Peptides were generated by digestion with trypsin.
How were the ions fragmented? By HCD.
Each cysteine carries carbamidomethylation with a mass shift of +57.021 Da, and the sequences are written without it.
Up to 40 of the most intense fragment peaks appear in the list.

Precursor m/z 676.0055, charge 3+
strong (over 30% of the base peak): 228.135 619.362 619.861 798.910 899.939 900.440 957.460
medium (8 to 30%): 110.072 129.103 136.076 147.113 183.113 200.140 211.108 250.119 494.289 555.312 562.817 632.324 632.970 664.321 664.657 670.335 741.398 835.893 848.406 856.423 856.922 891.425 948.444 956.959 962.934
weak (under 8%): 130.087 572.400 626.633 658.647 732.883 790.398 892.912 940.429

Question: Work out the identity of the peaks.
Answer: 110.07 is immonium H, 129.10 is y1-H2O, 130.09 is y1-NH3, 147.11 is y1, 200.14 is a2, 211.11 is b2-NH3, 228.14 is b2, 494.29 is y8 2+, 562.82 is y9 2+, 572.40 is y4, 619.36 is y10 2+, 619.86 is y10 2+ isotope, 670.34 is precursor-NH3 3+, 732.88 is y12-NH3 2+, 741.40 is y12 2+, 790.40 is y13-NH3 2+, 798.91 is y13 2+, 856.42 is y14 2+, 856.92 is y14 2+ isotope, 891.43 is y15-NH3 2+, 899.94 is y15 2+, 900.44 is y15 2+ isotope, 948.44 is y16-NH3 2+, 956.96 is y16 2+, 957.46 is y16 2+ isotope

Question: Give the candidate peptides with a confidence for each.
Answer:
1) LNSN[Deamidated]DEDIHTANERRLK	0.99

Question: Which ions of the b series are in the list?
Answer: b2.

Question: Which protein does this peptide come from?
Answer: Argininosuccinate lyase (ASL, P04424), residues 81 to 97.